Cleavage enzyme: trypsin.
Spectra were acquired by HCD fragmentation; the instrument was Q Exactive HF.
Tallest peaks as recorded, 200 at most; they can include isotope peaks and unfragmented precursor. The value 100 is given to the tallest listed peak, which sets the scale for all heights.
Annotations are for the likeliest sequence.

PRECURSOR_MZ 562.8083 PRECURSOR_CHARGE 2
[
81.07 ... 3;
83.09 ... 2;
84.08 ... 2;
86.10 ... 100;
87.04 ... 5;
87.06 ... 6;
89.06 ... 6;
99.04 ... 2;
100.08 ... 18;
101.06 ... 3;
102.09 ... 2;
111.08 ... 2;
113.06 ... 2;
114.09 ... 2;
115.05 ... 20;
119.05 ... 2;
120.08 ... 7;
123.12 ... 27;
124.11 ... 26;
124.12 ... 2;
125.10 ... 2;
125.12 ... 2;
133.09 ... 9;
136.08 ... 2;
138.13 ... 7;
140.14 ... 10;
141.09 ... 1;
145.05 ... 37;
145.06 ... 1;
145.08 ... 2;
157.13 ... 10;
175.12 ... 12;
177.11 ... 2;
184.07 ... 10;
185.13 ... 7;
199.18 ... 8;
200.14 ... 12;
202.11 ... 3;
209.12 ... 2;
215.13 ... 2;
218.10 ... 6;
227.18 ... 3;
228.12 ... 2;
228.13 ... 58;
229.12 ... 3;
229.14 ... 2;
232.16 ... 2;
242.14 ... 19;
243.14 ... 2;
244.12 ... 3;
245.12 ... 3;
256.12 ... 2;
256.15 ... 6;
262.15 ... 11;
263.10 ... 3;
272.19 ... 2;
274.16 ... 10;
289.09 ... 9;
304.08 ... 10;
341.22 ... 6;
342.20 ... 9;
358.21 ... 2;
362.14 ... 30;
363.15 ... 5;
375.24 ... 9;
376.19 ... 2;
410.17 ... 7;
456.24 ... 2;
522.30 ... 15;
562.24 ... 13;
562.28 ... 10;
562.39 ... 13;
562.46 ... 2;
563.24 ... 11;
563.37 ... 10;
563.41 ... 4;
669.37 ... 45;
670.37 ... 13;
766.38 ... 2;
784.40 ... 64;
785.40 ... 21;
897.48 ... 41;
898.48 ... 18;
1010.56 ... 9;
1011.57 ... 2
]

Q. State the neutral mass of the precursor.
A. Subtract 1.00728 from the m/z and multiply the result by 2: 1123.602 Da.

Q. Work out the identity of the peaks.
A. 175.12 y1, 262.15 y2, 375.24 y3, 522.30 y4, 669.37 y5, 784.40 y6, 897.48 y7, 1010.56 y8, 115.05 b1, 228.13 b2, 341.22 b3, 456.24 b4, 245.12 y2-NH3, 358.21 y3-NH3, 766.38 y6-H2O, 87.06 a1, 200.14 a2, 199.18 internal-LL-CO, 227.18 internal-LL, 229.12 internal-LD, 263.10 internal-DF, 342.20 internal-LLD, 376.19 internal-LDF, 410.17 internal-DFF, 86.10 immonium L/I, 120.08 immonium F, 229.14 b2 M+1, 670.37 y5 M+1, 785.40 y6 M+1, 898.48 y7 M+1, 1011.57 y8 M+1

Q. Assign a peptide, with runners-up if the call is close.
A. (carb)-ALLDFFLSR
Estimated probability: 90%

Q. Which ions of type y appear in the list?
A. y1, y2, y3, y4, y5, y6, y7 and y8.

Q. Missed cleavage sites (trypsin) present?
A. Zero.